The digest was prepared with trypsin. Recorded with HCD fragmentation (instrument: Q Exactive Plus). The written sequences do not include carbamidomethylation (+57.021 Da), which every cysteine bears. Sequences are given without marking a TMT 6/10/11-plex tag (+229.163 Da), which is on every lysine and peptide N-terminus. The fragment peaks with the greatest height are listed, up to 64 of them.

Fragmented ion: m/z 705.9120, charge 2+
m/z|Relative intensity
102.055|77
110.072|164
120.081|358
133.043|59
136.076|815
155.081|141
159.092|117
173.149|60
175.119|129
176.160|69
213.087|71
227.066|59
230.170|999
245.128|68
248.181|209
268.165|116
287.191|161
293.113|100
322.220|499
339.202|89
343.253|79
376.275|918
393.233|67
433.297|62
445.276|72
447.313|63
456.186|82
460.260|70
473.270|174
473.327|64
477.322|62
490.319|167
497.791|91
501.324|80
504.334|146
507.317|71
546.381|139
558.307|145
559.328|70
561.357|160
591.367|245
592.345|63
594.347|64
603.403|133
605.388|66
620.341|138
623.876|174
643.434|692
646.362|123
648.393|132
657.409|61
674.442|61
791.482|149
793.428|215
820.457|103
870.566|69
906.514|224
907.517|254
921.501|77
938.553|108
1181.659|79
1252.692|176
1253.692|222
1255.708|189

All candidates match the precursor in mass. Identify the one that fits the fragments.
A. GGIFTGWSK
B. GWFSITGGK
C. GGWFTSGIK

(B)
Count the b and y ions that match: 2 for A, 11 for B and 3 for C.

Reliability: confident, 99%
Explained peaks: imm(F) (120.081), imm(W) (159.092), intact tag (230.170), b1+ (287.191), y1+ (376.275), y2+ (433.297), a2+ (445.276), b2+ (473.270), y3+ (490.319), y4+ (591.367), a3+ (592.345), b3+ (620.341), y6+ (791.482), b5+ (820.457), b6+ (921.501), y7+ (938.553)